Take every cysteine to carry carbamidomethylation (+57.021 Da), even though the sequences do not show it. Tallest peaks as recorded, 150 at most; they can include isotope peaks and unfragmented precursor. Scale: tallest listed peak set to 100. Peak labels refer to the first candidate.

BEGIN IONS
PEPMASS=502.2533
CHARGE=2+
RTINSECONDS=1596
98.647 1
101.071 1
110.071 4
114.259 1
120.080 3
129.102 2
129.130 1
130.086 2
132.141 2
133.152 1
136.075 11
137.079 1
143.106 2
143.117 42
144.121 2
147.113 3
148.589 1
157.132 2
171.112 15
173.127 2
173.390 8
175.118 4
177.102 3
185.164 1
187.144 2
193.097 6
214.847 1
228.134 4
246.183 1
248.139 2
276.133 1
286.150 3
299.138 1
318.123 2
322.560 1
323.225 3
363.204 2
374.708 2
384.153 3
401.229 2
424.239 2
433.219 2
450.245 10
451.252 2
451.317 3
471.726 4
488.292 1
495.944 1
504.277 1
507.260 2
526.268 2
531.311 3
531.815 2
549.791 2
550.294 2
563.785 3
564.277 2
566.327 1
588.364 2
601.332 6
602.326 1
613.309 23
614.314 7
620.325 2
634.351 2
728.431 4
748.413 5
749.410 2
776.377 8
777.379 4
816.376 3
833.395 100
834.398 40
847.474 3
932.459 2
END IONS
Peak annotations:
175.12 y1 +R
450.25 y3 +FQ
613.31 y4 +Y
776.38 y5 +Y
833.40 y6 +G
932.46 y7 +V
171.11 b2 +AV
228.13 b3 +G
286.15 y2-NH3
433.22 y3-NH3
816.38 y6-NH3
143.12 a2
248.14 FQ-CO internal
276.13 FQ internal
384.15 GYY internal
101.07 Imm-Q
120.08 Imm-F
136.08 Imm-Y
137.08 Imm-Y 13C
144.12 a2 13C
451.25 y3 13C
614.31 y4 13C
777.38 y5 13C
834.40 y6 13C
Best hit: AVGYYFQR
How sure: 99%
Mods: none
Chemical formula: C48H66N12O12
Calculated mass: 1002.4923 Da
Explained intensity: 72%
Backbone bonds with an ion: 6 of 7
Protein: Uncharacterized protein (FEAC_18960, A0A0D8FVY4)
Organism: Ferrimicrobium acidiphilum
Neutral mass: 1002.492 Da
Order not fixed by the main ion series: F6-Q7

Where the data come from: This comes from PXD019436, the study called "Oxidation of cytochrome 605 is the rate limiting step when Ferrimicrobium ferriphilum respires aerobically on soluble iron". Sample species: Ferrimicrobium acidiphilum DSM 19497. Recorded for this sample: run type: fraction series; strain: DSM 19497; material: cells; fraction: basic reverse phase fraction 10. Enzyme used for proteolysis: trypsin. MS2 spectra: HCD, acquired on Orbitrap Fusion.